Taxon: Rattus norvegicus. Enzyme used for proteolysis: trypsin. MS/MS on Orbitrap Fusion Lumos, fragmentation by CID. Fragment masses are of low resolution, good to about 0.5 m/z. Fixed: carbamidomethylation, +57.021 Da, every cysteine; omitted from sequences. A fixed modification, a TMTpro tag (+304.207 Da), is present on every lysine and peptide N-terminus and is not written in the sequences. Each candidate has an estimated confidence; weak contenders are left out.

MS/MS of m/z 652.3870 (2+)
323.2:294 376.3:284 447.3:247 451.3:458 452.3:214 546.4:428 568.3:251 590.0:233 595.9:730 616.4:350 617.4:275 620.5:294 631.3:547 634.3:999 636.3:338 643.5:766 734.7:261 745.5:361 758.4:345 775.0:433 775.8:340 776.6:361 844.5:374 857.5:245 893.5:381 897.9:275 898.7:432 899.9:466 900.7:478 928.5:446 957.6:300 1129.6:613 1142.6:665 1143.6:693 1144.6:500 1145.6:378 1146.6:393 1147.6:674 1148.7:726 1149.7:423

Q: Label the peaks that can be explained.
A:
y_7 758.4
y_8 857.5
y_9 928.5
b_1 376.3
b_2 447.3
b_3 546.4
b_4 617.4
b_5 745.5
b_6 844.5
b_7 957.6
b_9 1129.6
precursor-H2O²⁺ 643.5

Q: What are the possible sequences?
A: {"AAVAQVIGDR": "near certain, 99%"}

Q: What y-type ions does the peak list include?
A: y7, y8 and y9.